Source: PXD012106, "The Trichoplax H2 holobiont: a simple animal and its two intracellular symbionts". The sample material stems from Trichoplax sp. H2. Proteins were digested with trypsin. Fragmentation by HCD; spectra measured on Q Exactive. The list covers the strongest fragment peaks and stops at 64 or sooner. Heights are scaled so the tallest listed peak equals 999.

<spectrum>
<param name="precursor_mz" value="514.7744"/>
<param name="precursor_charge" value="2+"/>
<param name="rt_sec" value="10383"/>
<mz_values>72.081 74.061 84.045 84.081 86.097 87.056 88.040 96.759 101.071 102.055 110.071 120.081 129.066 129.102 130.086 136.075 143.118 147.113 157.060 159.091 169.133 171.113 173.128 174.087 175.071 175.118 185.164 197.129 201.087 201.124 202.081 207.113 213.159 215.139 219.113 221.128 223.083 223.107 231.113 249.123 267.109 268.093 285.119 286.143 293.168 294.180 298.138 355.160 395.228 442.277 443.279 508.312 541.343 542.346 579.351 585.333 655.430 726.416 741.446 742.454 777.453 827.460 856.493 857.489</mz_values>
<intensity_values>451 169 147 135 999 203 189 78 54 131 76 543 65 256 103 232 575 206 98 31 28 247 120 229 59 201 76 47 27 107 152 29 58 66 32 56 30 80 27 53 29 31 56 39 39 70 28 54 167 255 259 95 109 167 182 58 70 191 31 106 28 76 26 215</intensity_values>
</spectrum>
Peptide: NSTFAITFK, confident
Modifications: none
Chemical formula: C48H73N11O14
Calculated mass: 1027.5338 Da
Precursor mass error: +0.4 ppm
Explained intensity: 43%
Bond coverage: 7 of 8
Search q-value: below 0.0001
Observed mass: 1027.534 Da
Ion assignments: T immonium at 74.061 | K-NH3 immonium at 84.081 | L/I immonium at 86.097 | a1+ at 87.056 | F immonium at 120.081 | y1-H2O+ at 129.102 | y1-NH3+ at 130.086 | y1+ at 147.113 | a2+ at 174.087 | b2+ at 202.081 | b3-H2O+ at 285.119 | y2+ at 294.180 | y3+ at 395.228 | y4+ at 508.312 | y5+ at 579.351 | y6+ at 726.416 | y7+ at 827.460